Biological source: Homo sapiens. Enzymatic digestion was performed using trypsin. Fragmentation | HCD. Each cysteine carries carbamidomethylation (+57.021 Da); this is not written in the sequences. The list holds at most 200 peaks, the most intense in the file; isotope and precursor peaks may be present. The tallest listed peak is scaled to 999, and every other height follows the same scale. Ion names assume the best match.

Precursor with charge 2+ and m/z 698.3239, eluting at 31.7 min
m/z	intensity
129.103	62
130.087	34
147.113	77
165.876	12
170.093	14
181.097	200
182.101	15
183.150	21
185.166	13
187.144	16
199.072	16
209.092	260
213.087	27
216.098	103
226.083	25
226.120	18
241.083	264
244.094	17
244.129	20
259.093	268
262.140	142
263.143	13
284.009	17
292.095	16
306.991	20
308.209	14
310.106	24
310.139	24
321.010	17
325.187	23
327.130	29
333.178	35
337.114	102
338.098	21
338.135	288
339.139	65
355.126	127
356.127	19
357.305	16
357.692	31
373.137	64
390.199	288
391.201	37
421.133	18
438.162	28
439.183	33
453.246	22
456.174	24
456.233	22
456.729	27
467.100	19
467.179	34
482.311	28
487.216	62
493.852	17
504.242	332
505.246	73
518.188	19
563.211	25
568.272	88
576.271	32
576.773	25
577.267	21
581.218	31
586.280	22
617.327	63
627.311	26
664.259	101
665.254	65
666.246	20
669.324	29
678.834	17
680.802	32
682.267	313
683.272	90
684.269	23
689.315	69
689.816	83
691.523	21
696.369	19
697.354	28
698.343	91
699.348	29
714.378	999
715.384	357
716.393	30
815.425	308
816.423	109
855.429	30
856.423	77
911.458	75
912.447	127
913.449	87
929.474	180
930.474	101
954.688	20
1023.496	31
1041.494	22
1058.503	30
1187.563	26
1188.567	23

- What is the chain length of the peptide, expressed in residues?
  13 amino acid residues.

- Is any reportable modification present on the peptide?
  Yes, cyclisation to pyroglutamate on the N-terminus.

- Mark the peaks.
  y(7) 714.378 | y(7) isotope 715.384 | y(5) 504.242 | b(6) 682.267 | y(8) 815.425 | b(3) 338.135 | y(4) 390.199 | internal-EE 259.093 | internal-EE-H2O 241.083 | b(2) 209.092 | a(2) 181.097 | y(9) 929.474 | y(2) 262.140 | y(9)-NH3 912.447 | internal-EEN-H2O 355.126 | y(8) isotope 816.423 | internal-NT 216.098 | y(9) isotope 930.474 | b(6)-H2O 664.259 | b(6) isotope 683.272 | internal-PLNGAD 568.272 | y(9)-NH3 isotope 913.449 | p-NH3++ 689.816 | y(1) 147.113 | y(9)-H2O 911.458 | y(5) isotope 505.246 | p-H2O++ 689.315 | b(3) isotope 339.139 | internal-EEN 373.137 | y(6) 617.327 | y(1)-H2O 129.103 | y(5)-NH3 487.216 | y(4) isotope 391.201 | y(3) 333.178 | y(1)-NH3 130.087 | b(4) 467.179 | a(4) 439.183 | y(7)++ 357.692 | b(5) 581.218 | y(7) 2nd isotope 716.393 | y(10) 1058.503 | y(9)-NH3++ 456.729 | y(11) 1187.563 | internal-EN-H2O 226.083 | b(5)-H2O 563.211 | a(3) 310.139 | y(11) isotope 1188.567 | internal-PLN 325.187 | internal-PLNGA 453.246 | y(9)-H2O++ 456.233 | y(10)-NH3 1041.494 | y(2)-H2O 244.129 | y(7)-H2O 696.369 | internal-EEN-H2O isotope 356.127 | internal-EN 244.094 | a(2) isotope 182.101 | y(2) isotope 263.143

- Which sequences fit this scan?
  [Gln->pyro-Glu]-QPEENTPLNGADK, 99%

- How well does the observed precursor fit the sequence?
  By calculation the m/z is 698.3230, which means an error of +1.3 ppm.

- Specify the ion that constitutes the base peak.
  m/z 714.378 is labelled y(7), which refers to the last 7 residues (PLNGADK), charge 1+.

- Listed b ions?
  b2, b3, b4, b5 and b6.

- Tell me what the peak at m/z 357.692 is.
  The annotation at m/z 357.692 is y(7)++, which stands for the last 7 residues (PLNGADK), charge 2+.